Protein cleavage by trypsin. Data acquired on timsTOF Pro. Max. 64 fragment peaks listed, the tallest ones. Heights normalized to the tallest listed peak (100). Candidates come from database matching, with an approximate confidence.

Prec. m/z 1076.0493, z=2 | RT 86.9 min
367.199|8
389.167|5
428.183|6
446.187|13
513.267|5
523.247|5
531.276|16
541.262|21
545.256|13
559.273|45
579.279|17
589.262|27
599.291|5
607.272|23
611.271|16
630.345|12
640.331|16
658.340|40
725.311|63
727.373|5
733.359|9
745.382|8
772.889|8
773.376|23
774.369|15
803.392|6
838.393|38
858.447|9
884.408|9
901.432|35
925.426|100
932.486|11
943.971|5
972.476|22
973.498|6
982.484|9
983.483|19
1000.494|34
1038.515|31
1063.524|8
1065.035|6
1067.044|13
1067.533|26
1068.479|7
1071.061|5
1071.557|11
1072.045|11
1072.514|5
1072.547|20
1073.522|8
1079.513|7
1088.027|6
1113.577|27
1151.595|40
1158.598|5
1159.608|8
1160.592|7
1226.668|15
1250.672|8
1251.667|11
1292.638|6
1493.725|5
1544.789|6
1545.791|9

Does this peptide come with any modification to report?
None to report.

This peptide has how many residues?
20 residues in total.

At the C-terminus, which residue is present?
The residue is lysine (K).

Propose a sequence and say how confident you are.
ASETGIVDQVLLSINDEGYK (99%)

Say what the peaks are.
367.20 -> y3, 389.17 -> b4, 428.18 -> b5-H2O, 446.19 -> b5, 531.28 -> a6, 541.26 -> b6-H2O, 559.27 -> b6, 611.27 -> y5, 630.35 -> a7, 640.33 -> b7-H2O, 658.34 -> b7, 725.31 -> y6, 773.38 -> b8, 838.39 -> y7, 884.41 -> b9-NH3, 901.43 -> b9, 925.43 -> y8, 932.49 -> y17²⁺, 982.48 -> b10-H2O, 1000.49 -> b10, 1038.52 -> y9, 1067.04 -> parent-H2O²⁺, 1067.53 -> parent-NH3²⁺, 1113.58 -> b11, 1151.60 -> y10, 1226.67 -> b12, 1250.67 -> y11, 1251.67 -> y11 isotope

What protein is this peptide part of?
DNA-directed RNA polymerase subunit beta (EDS130_LOCUS33003, A0A815H1R2, Adineta ricciae), residues 897 to 916; the same sequence is also encoded elsewhere (other genes: 3).

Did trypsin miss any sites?
No missed cleavages.